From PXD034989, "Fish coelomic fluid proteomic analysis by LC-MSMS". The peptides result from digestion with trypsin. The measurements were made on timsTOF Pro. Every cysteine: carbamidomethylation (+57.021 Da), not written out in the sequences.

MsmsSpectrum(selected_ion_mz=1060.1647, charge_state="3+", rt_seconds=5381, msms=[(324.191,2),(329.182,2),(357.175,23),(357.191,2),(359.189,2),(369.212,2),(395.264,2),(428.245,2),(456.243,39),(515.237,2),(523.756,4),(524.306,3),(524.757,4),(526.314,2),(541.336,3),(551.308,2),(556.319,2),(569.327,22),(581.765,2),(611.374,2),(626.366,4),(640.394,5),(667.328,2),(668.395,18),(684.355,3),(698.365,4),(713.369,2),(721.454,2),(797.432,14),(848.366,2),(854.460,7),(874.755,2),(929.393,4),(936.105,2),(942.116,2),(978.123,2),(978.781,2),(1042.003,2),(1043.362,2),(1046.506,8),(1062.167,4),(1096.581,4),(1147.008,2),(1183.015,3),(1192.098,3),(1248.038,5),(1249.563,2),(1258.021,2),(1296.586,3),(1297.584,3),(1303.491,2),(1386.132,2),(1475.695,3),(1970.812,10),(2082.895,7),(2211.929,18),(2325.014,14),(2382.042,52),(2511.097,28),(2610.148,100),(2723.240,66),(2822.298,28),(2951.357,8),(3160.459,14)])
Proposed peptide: DLQVIVEGLELNCGFDQSDPCYTALGHK (probable, 90%)
Elemental formula: C137H212N36O47S2 | Error: -0.8 ppm | Matched intensity: 79% | Bond coverage: 12 of 27 | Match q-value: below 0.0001 | Residues the ladder does not order: D1-L2, L11-C13, G14-D19, P20-Y22, T23-K28
Fragment matches: 329.18 -> a3 | 357.18 -> b3 | 456.24 -> b4 | 515.24 -> y9-NH3^2 | 523.76 -> y9^2 | 569.33 -> b5 | 626.37 -> y6 | 668.40 -> b6 | 797.43 -> b7 | 848.37 -> y15^2 | 854.46 -> b8 | 1046.51 -> y9 | 1096.58 -> b10 | 1183.02 -> y21-NH3^2 | 1296.59 -> y23-H2O^2 | 1475.70 -> y26^2 | 2082.90 -> y18 | 2211.93 -> y19 | 2325.01 -> y20 | 2382.04 -> y21 | 2511.10 -> y22 | 2610.15 -> y23 | 2723.24 -> y24 | 2822.30 -> y25